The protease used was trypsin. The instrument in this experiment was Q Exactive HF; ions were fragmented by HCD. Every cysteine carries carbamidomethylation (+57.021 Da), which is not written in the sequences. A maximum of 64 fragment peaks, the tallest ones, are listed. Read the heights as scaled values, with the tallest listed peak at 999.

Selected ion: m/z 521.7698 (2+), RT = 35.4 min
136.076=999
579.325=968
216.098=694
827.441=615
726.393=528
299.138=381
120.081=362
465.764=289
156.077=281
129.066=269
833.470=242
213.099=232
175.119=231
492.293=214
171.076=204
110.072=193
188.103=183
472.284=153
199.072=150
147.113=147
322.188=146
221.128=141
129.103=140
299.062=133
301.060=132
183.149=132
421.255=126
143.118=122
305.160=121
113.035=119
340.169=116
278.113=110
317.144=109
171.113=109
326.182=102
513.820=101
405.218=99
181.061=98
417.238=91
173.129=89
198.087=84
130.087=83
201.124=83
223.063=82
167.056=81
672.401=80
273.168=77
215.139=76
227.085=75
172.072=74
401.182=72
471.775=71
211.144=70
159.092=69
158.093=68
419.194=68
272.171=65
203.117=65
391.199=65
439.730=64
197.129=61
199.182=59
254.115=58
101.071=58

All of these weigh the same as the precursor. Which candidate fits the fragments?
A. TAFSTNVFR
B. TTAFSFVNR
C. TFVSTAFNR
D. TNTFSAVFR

D: TNTFSAVFR.

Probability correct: 0.99
Ion assignments: 120.081 imm F, 143.118 AV-28 internal, 158.093 y1-17, 171.113 AV internal, 175.119 y1, 188.103 a2, 198.087 b2-18, 199.072 b2-17, 216.098 b2, 299.138 b3-18, 305.160 y2-17, 317.144 b3, 322.188 y2, 405.218 y7-18^2, 421.255 y3, 492.293 y4, 579.325 y5, 726.393 y6, 827.441 y7